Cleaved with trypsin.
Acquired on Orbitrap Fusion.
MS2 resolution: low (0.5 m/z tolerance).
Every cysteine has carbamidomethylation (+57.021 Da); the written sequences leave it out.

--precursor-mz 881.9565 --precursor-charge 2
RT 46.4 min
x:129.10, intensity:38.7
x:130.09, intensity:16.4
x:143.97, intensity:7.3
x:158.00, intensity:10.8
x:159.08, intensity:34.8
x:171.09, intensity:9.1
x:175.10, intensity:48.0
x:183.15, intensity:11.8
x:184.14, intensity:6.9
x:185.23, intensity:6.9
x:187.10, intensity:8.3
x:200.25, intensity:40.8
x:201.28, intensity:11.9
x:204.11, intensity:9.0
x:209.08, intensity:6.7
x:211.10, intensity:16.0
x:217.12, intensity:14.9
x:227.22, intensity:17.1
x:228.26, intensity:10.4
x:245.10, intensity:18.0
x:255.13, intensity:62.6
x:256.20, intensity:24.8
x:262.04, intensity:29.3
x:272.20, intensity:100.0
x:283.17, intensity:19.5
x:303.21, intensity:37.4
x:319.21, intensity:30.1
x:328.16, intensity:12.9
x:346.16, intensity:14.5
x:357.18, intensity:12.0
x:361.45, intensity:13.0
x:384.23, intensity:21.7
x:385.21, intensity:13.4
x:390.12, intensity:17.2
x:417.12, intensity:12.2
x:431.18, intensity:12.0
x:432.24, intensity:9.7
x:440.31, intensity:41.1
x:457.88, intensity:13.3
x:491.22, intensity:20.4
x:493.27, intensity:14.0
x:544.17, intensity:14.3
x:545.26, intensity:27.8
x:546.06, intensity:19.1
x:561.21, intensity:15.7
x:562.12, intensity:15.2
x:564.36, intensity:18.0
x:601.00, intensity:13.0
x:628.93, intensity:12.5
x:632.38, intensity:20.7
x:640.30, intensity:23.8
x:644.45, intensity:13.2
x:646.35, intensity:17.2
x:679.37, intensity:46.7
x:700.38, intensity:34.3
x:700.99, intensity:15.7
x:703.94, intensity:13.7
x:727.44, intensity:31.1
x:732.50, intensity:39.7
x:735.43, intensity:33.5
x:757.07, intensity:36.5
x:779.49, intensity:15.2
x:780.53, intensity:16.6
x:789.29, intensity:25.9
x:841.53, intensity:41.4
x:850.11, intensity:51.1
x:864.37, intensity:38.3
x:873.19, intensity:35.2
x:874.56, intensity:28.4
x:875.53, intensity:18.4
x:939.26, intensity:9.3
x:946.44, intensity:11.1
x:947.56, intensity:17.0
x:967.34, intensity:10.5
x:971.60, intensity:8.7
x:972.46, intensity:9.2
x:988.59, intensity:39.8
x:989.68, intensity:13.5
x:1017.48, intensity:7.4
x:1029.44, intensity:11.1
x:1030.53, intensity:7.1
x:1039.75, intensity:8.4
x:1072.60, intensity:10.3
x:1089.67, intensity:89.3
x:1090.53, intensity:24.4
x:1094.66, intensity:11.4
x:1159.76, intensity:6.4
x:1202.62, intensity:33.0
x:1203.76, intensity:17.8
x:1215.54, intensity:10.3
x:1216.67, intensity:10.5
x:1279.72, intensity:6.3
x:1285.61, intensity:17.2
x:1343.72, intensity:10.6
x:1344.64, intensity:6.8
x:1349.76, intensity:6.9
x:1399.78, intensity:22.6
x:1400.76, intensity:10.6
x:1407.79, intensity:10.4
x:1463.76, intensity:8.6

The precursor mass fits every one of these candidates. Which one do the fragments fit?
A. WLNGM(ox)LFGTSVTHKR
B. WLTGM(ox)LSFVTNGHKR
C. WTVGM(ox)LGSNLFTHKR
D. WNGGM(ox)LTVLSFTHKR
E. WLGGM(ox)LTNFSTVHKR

Result: E, WLGGM(ox)LTNFSTVHKR. Compare the matched b and y ions: 10 for A, 7 for B, 6 for C, 9 for D and 17 for E.

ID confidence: 0.99
Peaks accounted for:
- 175.10: y1 +R
- 303.21: y2 +K
- 440.31: y3 +H
- 640.30: y5 +TV
- 727.44: y6 +S
- 874.56: y7 +F
- 988.59: y8 +N
- 1089.67: y9 +T
- 1202.62: y10 +L
- 1349.76: y11 +M(ox)
- 703.94: y12 2+ +G
- 1463.76: y13 +G
- 732.50: y13 2+
- 357.18: b3 +WLG
- 561.21: b5 +GM(ox)
- 1072.60: y9-NH3
- 272.20: a2
- 646.35: a6
- 873.19: prec-H2O 2+
- 875.53: y7 M+1
- 989.68: y8 M+1
- 1090.53: y9 M+1
- 1203.76: y10 M+1